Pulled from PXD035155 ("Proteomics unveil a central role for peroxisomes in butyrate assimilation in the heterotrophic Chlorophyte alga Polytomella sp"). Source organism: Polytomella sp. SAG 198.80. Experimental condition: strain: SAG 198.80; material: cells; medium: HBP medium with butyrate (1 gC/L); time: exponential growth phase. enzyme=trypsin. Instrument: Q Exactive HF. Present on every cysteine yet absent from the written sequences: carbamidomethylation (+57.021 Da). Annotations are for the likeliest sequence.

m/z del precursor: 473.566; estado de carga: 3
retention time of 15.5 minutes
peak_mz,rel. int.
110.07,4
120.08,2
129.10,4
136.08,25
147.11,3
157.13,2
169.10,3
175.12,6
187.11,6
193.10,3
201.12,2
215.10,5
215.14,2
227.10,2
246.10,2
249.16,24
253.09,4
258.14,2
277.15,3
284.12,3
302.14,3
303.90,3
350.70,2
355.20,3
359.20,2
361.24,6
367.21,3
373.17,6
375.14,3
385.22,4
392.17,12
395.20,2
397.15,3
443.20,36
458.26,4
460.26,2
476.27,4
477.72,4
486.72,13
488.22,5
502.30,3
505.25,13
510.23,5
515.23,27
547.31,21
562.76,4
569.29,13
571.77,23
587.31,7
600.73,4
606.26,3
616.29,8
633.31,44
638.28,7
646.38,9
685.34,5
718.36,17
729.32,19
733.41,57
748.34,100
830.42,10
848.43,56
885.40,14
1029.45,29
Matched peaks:
  175.12 y1
  392.17 y3
  505.25 y4
  633.31 y5
  748.34 y6
  885.40 y7
  443.20 y7++
  486.72 y8++
  1029.45 y9
  515.23 y9++
  571.77 y10++
  277.15 b2
  375.14 y3-NH3
  488.22 y4-NH3
  616.29 y5-NH3
  477.72 y8-H2O++
  562.76 y10-H2O++
  249.16 a2
  253.09 int(HD)
  258.14 int(LGS)
  395.20 int(LGSH)
  397.15 int(GSHD)
  110.07 immonium H
  136.08 immonium Y
Interpretation: YLLGSHDQIGCR [confident]
Modifications: only the fixed ones
Formula: C60H95N19O19S
Share of listed intensity explained: 56%
Bond coverage: 9 of 11
Protein match: Glycosyl hydrolase family 13 catalytic domain-containing protein (PPAR00522_LOCUS14248, A0A7S0YJE6)
Residues: 565-576
Neutral mass: 1417.676 Da
Order taken from the database: Y1-L2, G10-C11